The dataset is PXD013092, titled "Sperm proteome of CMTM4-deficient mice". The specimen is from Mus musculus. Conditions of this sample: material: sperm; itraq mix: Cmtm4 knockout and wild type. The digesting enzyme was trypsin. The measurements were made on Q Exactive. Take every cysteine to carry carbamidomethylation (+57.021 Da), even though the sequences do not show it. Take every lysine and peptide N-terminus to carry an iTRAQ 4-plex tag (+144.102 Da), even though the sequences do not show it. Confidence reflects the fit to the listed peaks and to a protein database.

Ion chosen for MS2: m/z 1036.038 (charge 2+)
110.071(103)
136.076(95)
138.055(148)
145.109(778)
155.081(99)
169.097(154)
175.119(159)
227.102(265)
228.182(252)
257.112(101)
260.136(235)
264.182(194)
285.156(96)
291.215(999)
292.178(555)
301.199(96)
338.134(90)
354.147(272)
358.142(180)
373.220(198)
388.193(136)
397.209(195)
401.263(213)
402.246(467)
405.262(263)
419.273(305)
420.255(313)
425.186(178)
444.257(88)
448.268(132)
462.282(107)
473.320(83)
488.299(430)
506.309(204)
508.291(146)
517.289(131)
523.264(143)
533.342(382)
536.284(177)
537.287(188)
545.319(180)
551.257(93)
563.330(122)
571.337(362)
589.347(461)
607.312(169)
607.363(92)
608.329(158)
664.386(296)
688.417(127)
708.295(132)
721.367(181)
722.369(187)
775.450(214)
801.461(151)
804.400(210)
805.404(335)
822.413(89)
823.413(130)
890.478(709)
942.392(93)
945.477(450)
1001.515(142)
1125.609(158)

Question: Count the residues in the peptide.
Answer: It contains 15 residues.

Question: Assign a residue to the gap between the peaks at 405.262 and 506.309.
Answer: A residue mass of 101.048, that of threonine (T), matches the observed gap of 101.047.

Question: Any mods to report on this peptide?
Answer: No modification to report.

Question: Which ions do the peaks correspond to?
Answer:
y1 +K 291.22
y2 +E 420.26
y3 +L 533.34
y4 +M 664.39
y6 +PE 890.48
b1 +F 292.18
b2 +L 405.26
b3 +T 506.31
b4 +T 607.36
y2-H2O 402.25
y7-NH3 1001.52
b3-H2O 488.30
b4-H2O 589.35
b5-H2O 688.42
b6-H2O 775.45
a1 264.18
int. PE 227.10
int. PEM 358.14
tag ion 145.11

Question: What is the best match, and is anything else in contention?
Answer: FLTTVSMEQPEMLEK
Reliability: 99%

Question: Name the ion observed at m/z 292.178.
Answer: It is b1 at m/z 292.178: the first residue (F), charge 1+.

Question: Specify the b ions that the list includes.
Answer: b1, b2, b3 and b4.

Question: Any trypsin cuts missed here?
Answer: Zero.